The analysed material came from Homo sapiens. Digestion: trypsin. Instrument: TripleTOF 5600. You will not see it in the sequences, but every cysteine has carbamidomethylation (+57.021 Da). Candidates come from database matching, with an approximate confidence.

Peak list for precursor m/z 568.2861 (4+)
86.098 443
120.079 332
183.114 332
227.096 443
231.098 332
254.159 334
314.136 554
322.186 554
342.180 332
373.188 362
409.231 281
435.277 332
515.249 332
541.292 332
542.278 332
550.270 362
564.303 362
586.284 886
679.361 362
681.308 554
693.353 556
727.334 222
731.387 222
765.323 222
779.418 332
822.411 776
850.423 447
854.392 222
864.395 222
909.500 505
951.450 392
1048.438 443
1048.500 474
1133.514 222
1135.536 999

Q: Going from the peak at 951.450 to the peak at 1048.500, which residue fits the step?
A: That is a gap of 97.050, so it matches proline (P) (residue mass 97.053).

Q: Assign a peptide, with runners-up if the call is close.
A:
- GPAFVNPLIPESPEEEELFR, probability 99%

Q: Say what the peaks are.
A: 86.098 -> imm(L/I), 120.079 -> imm(F), 314.136 -> PES internal, 322.186 -> y2, 373.188 -> b4, 435.277 -> y3, 564.303 -> y4, 681.308 -> y11^2, 693.353 -> y5, 779.418 -> b8-NH3, 822.411 -> y6, 951.450 -> y7, 1048.500 -> y8, 1135.536 -> y9

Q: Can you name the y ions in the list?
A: y2, y3, y4, y5, y6, y7, y8, y9 and y11.

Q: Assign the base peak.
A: m/z: 1135.536 | Ion: y9 | Description: the last 9 residues (SPEEEELFR), charge 1+

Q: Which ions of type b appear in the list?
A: b4.